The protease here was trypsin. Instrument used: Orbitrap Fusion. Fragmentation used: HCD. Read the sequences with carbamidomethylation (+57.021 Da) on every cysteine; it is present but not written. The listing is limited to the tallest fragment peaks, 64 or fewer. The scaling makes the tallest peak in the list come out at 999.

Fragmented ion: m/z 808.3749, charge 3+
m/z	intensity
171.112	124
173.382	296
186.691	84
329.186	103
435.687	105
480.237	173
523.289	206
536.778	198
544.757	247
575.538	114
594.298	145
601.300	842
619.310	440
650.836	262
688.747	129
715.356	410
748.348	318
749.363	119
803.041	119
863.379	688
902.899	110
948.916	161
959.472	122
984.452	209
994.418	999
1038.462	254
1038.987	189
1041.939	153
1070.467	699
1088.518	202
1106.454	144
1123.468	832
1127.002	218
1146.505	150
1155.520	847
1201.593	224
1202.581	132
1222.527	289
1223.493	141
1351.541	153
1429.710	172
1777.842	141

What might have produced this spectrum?
* IGLGDAM[Oxidation]REIEVEMDEGTDQAK (prob. 0.99)

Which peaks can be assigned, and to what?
{"b2": 171.112, "y3-NH3": 329.186, "b9(2+)": 480.237, "b10(2+)": 536.778, "b11(2+)": 601.300, "y6": 619.310, "b12(2+)": 650.836, "b13(2+)": 715.356, "y7": 748.348, "y8": 863.379, "b16(2+)": 902.899, "y16(2+)": 948.916, "b9": 959.472, "y17(2+)": 984.452, "y9": 994.418, "y19-CH4SO(2+)": 1038.462, "y18(2+)": 1041.939, "y19(2+)": 1070.467, "y10": 1123.468, "y20(2+)": 1127.002, "y21-H2O(2+)": 1146.505, "y21(2+)": 1155.520, "b11": 1201.593, "y11": 1222.527, "b13": 1429.710}

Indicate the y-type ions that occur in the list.
y6, y7, y8, y9, y10, y11, y16, y17, y18, y19, y20 and y21.

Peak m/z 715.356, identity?
That's b13(2+) at m/z 715.356, in other words the first 13 residues (IGLGDAMREIEVE), charge 2+.

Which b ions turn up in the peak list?
b2, b9, b10, b11, b12, b13 and b16.